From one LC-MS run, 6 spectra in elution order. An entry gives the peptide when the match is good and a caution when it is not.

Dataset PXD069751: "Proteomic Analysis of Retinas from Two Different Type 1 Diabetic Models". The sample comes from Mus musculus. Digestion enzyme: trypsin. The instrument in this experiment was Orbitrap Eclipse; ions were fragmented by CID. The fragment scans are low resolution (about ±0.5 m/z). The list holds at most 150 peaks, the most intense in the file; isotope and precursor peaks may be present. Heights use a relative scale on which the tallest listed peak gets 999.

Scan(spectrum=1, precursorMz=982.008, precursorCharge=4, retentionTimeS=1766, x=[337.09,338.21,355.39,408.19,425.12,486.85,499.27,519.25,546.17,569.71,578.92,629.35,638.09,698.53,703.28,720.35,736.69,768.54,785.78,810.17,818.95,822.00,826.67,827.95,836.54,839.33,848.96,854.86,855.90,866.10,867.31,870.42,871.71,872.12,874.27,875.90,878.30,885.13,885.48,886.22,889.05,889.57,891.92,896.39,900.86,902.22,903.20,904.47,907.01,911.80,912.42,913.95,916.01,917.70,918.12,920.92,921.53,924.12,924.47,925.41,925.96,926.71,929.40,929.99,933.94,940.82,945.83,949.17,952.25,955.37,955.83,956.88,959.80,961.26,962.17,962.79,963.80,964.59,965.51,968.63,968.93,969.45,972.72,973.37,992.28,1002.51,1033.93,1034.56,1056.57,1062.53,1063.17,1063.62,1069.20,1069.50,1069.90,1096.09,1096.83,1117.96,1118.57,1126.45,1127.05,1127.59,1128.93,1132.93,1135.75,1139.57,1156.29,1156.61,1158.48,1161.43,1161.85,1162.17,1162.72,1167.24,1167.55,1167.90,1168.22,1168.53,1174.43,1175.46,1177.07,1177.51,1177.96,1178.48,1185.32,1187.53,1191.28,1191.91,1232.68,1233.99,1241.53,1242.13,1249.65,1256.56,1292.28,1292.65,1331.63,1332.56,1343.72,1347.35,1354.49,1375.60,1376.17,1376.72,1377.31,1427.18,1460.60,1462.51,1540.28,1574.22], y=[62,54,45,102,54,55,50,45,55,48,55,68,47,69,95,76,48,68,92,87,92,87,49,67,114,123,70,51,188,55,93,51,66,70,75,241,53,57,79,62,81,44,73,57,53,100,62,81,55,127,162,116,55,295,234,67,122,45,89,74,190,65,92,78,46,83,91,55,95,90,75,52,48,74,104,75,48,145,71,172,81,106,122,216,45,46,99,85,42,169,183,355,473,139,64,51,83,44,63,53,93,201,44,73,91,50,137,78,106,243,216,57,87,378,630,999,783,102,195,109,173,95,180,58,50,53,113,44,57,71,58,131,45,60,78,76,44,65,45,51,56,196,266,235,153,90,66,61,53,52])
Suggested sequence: QPQAPPTPQQTPATQTQGLPTQAQATPQHQQQHLLK as its M+1 isotope (55%); alternatively QPQAPPTPQQTPATQTQGLPTQAQATPQHQ[+0.9840]QQHLLK (5%); alternatively QPQAPPTPQQTPATQTQGLPTQAQATPQHQQQ[+0.9840]HLLK (5%); alternatively QPQAPPTPQQTPATQTQGLPTQAQATPQHQQ[+0.9840]QHLLK (5%); alternatively anything else (30%)
What each peak is (first sequence):
y21-H2O++ 1168.22
y32+++ 1167.55
y29+++ 1069.20
y25++ 1376.17
b11+ 1174.43
y21++ 1177.07
y19++ 1062.53
y33+++ 1191.28
b11+ M+1 1175.46
b4-NH3+ 408.19
y18++ 1033.93
y20++ 1127.05
b18++ or y16++ 929.40
b11-H2O+ 1156.61
b7+ 720.35
y10+ 1256.56
b4+ 425.12

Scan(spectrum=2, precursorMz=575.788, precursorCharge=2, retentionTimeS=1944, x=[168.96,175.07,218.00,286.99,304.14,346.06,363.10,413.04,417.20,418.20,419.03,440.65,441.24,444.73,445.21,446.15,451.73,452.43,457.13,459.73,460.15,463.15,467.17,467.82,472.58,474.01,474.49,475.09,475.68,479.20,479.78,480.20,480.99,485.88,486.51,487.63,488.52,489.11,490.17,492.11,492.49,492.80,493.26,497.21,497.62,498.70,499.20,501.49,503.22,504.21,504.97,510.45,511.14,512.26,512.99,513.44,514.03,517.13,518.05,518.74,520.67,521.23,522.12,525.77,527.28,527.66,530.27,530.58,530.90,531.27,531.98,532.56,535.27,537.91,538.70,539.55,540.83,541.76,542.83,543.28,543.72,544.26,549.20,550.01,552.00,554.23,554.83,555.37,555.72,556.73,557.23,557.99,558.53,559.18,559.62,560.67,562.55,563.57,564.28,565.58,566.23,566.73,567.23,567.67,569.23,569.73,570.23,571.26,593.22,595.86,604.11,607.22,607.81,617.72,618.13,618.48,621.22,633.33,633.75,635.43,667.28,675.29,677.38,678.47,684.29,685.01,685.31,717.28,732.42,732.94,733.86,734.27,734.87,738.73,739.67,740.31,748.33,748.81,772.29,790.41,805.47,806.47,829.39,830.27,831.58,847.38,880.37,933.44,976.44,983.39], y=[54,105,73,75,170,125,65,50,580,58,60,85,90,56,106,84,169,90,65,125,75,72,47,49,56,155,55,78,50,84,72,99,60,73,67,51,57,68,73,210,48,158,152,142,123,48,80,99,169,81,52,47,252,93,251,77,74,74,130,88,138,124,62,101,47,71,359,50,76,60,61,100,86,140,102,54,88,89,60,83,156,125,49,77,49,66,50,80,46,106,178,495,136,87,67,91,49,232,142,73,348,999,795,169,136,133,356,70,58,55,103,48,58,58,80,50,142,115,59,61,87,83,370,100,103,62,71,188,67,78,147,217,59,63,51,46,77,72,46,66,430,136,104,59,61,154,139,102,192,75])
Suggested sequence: C[+57.0215]GQQFILER (99%)
Source protein: Beta-crystallin A1 (Cryba1, P02525)
Residues: 65-73
Protein's organism: Mus musculus
What each peak is:
precursor-H2O++ 566.73
y3+ 417.20
y6+ 805.47
y5+ 677.38
y4+ 530.27
b6+ 734.27
b8+ 976.44
b6-NH3+ 717.28
y2+ 304.14
b7+ 847.38
b5+ 621.22
y6+ M+1 806.47
b3+ 346.06
y1+ 175.07
b7-H2O+ 829.39
y7+ 933.44
y5+ M+1 678.47
b2+ 218.00
b4-NH3+ 457.13
y3+ M+1 418.20

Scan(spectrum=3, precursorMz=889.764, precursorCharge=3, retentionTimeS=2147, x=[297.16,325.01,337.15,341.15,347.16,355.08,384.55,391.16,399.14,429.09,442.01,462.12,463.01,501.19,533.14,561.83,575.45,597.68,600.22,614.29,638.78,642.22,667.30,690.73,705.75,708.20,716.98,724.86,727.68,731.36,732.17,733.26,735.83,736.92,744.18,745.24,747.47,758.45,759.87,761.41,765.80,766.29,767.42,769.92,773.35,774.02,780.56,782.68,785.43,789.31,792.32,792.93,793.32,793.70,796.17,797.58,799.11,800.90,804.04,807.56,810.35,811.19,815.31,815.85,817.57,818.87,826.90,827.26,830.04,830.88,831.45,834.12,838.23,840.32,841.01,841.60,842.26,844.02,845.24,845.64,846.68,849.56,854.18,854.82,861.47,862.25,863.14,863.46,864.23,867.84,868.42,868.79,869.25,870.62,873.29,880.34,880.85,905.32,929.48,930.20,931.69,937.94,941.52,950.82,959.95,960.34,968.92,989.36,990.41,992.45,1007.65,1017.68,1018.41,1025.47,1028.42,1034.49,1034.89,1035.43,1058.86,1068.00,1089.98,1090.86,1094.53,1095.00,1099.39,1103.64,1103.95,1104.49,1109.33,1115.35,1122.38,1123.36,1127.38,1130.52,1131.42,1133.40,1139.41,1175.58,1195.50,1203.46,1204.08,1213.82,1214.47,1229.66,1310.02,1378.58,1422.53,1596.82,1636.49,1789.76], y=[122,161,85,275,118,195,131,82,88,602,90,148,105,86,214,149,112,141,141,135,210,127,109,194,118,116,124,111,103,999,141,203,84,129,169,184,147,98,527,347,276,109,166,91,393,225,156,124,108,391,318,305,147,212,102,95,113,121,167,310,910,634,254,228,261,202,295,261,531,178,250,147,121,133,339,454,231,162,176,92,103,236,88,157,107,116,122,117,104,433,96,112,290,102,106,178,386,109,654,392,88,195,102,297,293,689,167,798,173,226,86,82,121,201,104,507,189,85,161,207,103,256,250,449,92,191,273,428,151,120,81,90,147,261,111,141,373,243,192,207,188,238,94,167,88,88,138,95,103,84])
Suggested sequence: LQTQEPLPAGSEQLAN[+0.9840]GSNPTAAEDK (80%); alternatively LQTQEPLPAGSEQLANGSN[+0.9840]PTAAEDK (5%); alternatively anything else (15%)
Same sequence; the site is what is uncertain.
Source protein: Retinal-specific phospholipid-transporting ATPase ABCA4 (Abca4, O35600)
Residues: 2279-2304
Protein's organism: Mus musculus
What each peak is (first sequence):
y7+ 731.36
b7+ 810.35
y10+ 989.36
y19++ 929.48
y21++ 1034.49
y11+ 1104.49
y15++ 773.35
y18++ 880.85
b23++ 1139.41
b7-H2O+ 792.32
y12+ 1175.58
y24++ 1213.82
y5+ 533.14
b21++ 1068.00
b24++ 1203.46
b22++ 1103.64
y8+ or y17++ 845.24
y10+ M+1 990.41
b19++ 968.92
y4+ 462.12
b5+ 600.22
y7+ M+1 732.17
b17++ 868.42
y3+ 391.16
b20++ 1017.68

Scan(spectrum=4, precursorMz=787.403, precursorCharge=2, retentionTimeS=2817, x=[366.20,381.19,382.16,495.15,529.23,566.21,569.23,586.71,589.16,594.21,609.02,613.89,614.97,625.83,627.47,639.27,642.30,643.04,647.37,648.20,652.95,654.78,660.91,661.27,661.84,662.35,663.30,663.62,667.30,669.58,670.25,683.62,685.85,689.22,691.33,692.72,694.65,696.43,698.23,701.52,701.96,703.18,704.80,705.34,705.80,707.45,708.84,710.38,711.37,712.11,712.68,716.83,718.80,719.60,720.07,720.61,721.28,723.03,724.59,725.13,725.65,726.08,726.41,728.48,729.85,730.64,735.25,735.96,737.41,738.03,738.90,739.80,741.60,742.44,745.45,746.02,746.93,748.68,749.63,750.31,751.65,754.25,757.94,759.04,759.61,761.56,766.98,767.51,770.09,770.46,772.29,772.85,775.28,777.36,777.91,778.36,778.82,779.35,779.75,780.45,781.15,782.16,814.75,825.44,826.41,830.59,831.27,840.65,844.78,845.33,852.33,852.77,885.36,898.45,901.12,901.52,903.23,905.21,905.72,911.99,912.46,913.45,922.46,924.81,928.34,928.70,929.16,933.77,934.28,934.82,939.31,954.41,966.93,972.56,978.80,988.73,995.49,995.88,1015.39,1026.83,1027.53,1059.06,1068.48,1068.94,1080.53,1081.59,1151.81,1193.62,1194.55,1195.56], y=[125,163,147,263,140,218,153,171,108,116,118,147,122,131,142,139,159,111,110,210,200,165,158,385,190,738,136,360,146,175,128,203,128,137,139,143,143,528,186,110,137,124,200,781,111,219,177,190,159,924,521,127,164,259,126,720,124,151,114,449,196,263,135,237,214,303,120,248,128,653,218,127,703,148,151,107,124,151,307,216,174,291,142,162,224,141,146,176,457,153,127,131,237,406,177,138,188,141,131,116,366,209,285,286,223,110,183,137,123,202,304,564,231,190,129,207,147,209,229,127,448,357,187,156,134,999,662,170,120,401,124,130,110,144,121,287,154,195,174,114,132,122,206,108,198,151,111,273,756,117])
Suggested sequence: KPVDWGAASPAIQSF (60%); alternatively anything else (40%)
What each peak is:
y6+ 662.35
b9+ 912.46
y7+ 749.63
b7+ 754.25
b8+ 825.44
b12+ 1193.62
b11+ 1080.53
y3+ 381.19
b11+ M+1 1081.59
y6+ M+1 663.30

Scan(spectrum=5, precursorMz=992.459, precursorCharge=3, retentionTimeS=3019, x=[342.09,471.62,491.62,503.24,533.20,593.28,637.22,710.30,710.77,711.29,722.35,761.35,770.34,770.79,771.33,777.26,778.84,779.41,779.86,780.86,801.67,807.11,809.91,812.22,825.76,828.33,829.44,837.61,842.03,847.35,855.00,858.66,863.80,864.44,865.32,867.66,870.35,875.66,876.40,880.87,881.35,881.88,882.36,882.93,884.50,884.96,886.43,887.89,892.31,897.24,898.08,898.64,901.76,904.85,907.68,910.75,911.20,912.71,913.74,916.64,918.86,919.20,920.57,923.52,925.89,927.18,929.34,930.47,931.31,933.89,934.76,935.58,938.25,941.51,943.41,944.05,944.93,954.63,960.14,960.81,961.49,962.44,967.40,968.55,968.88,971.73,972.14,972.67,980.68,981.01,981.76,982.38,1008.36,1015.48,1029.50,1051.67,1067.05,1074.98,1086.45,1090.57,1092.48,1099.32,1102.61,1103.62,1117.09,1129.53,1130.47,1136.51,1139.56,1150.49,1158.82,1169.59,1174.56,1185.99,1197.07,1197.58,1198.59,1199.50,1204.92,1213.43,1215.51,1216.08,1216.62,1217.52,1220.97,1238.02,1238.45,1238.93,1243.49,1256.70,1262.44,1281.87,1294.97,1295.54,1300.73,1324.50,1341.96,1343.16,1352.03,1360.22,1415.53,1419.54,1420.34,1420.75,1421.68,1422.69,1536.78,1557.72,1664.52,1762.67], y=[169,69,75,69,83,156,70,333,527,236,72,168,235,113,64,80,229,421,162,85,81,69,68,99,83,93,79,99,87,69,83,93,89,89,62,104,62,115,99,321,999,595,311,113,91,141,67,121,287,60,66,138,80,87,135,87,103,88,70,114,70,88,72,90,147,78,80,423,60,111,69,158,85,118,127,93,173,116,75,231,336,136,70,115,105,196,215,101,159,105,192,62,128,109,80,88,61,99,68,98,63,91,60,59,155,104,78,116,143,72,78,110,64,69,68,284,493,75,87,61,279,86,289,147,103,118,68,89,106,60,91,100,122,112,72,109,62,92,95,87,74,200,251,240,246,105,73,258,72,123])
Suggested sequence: YLHTALESVSNPEDPECESEGWLLEK (90%)
Source protein: Peripherin-2 (Prph2, P15499)
Residues: 285-310
Protein's organism: Mus musculus
What each peak is:
y15++ 881.35
y12++ 710.77
b11-NH3+ 1198.59
y8+ 961.49
b11-H2O+ 1197.58
b11+ 1215.51
b14++ 778.84
y12+ 1419.54
y8+ M+1 962.44
b17++ or y8-H2O+ 943.41
b12-NH3+ 1295.54
y23++ 1281.87
y9+ 1090.57
b7+ 828.33
b19++ 1051.67
y25+++ or y16++ 938.25
b11-NH3+ M+1 1199.50

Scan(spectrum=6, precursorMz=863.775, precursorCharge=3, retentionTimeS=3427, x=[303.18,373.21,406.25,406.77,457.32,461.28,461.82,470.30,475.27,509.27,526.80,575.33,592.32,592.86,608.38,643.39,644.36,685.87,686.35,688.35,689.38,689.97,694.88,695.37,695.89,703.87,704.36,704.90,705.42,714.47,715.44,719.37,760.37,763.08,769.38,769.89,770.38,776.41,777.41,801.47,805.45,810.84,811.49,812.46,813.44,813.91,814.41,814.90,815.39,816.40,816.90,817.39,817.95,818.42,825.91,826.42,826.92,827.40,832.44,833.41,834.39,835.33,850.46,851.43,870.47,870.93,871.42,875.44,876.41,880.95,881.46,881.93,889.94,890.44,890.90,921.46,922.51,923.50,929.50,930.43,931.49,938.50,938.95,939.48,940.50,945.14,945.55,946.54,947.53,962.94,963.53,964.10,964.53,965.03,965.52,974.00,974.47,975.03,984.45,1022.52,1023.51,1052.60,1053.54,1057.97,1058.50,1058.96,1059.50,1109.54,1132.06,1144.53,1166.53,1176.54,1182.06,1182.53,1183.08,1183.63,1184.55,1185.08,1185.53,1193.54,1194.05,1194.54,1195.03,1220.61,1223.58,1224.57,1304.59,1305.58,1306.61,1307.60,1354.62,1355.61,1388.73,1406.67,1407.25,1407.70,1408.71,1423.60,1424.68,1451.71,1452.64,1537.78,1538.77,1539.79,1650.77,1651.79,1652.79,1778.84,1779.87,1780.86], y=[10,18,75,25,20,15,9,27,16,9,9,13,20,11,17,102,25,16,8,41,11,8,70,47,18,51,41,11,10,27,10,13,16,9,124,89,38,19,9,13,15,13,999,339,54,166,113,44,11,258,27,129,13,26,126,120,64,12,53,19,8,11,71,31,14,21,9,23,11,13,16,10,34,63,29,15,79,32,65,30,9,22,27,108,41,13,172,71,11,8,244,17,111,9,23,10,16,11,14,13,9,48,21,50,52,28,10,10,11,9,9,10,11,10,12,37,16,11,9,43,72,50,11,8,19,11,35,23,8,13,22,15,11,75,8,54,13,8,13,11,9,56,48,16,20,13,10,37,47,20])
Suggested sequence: LLTFPDYLPC[+57.0215]SVMLQPAPQDVGK (90%)
Source protein: S-arrestin (Sag, P20443)
Residues: 120-142
Protein's organism: Mus musculus
What each peak is:
y8+ 811.49
y8+ M+1 812.46
b8+ 963.53
b8-H2O+ 945.55
y15++ 813.91
b14++ 825.91
b13++ 769.38
y9+ 939.48
y6+ 643.39
y9-NH3+ 922.51
b12+ 1406.67
y8++ 406.25
b7+ 850.46
b8-H2O+ M+1 946.54
b12-H2O++ 694.88
b16-H2O++ 929.50
b13+ 1537.78
b7-H2O+ 832.44
b12++ 703.87
y19++ 1057.97
y10+ 1052.60
b13+ M+1 1538.77
b15+ M+1 1779.87
b21++ 1193.54
y9+ M+1 940.50
y11+ 1183.63
b15+ 1778.84
b15++ 889.94
y9-NH3+ M+1 923.50
b7+ M+1 851.43
y7+ 714.47
y9++ 470.30
b14-H2O++ 816.90
y6+ M+1 644.36
b16++ 938.50
y10+ M+1 1053.54
y11++ 592.32
b4-H2O+ 457.32
b7-H2O+ M+1 833.41
y11+ M+1 1184.55
y7+ M+1 715.44